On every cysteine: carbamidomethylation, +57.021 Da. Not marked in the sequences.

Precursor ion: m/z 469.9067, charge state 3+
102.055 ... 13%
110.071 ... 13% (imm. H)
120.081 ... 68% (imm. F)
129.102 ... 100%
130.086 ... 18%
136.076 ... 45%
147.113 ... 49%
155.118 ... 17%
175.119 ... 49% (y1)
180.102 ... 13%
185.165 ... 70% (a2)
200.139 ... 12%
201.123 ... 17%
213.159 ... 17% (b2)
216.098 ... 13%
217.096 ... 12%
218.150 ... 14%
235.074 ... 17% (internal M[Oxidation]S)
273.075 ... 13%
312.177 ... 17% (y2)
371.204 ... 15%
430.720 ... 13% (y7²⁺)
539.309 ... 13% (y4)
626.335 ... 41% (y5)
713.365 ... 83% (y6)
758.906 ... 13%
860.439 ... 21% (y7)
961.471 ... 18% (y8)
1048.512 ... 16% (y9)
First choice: VIM[Oxidation]STFSSNIHR, secure
Elemental formula: C60H98N18O19S; Calculated monoisotopic mass: 1406.6976 Da; Intensity explained: 56%; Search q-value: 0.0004; Protein: Ribonuclease J (rnj, B9L716); Location: 280-291; Order taken from the database: V1-I2, N9-I10

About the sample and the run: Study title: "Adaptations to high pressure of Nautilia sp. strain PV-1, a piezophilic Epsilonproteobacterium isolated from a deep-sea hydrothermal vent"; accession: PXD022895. The biological material was derived from Nautilia sp. PV-1. Sample details: strain: PV-1; material: cells; genome: NZ_CP026530. Peptides were generated by digestion with trypsin. The instrument in this experiment was Q Exactive HF.